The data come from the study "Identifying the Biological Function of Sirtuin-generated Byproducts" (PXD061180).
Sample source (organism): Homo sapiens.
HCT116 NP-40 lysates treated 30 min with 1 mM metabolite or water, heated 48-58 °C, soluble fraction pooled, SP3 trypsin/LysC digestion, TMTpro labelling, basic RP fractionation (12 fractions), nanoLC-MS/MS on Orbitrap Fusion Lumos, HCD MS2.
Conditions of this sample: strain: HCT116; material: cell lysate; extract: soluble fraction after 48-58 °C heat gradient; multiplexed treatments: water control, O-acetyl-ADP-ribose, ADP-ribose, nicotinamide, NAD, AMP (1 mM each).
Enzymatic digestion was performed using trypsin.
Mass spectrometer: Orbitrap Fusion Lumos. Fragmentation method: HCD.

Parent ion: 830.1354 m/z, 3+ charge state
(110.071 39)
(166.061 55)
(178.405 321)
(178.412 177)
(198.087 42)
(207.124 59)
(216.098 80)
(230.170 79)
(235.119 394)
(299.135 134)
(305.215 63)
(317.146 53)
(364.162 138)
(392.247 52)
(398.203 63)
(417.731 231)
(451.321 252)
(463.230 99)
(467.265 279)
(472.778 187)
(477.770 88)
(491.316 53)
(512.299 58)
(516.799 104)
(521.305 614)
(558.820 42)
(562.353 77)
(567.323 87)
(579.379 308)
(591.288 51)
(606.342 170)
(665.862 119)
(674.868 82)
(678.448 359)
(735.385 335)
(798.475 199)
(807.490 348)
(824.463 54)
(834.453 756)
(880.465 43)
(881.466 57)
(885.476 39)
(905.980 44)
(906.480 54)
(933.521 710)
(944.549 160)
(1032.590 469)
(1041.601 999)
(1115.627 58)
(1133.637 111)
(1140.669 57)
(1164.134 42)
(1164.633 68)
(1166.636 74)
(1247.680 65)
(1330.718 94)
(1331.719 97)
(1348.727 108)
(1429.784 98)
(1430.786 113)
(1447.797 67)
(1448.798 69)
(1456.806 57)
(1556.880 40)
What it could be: {"(+304.21)-SVDEVVVTNTVPHEVQK(+304.21)": "secure"}
Mass error: +0.6 ppm; Explained intensity: 78%; Protein match: Phosphoribosyl pyrophosphate synthase-associated protein 1 (PRPSAP1, Q14558); Neutral mass: 2487.384 Da; Residues whose order the peaks leave open: none
Identified fragments: 110.071 = imm(H); 198.087 = TN-H2O internal; 207.124 = PH-CO internal; 216.098 = TN internal; 235.119 = PH internal; 299.135 = TNT-H2O internal; 305.215 = cleaved tag; 317.146 = TNT internal; 364.162 = PHE internal; 392.247 = b1+; 451.321 = y1+; 463.230 = VPHE internal; 472.778 = y5++; 491.316 = b2+; 512.299 = y6-H2O++; 521.305 = y6++; 562.353 = y2-NH3+; 579.379 = y2+; 591.288 = PHEVQ internal; 606.342 = b3+; 678.448 = y3+; 735.385 = b4+; 807.490 = y4+; 824.463 = parent-NH3+++; 834.453 = b5+; 905.980 = b14++; 906.480 = b14++ iso1; 933.521 = b6+; 944.549 = y5+; 1032.590 = b7+; 1041.601 = y6+; 1115.627 = b8-H2O+; 1133.637 = b8+; 1140.669 = y7+; 1247.680 = b9+; 1330.718 = b10-H2O+; 1331.719 = b10-H2O+ iso1; 1348.727 = b10+; 1429.784 = b11-H2O+; 1430.786 = b11-H2O+ iso1; 1447.797 = b11+; 1448.798 = b11+ iso1; 1456.806 = y10+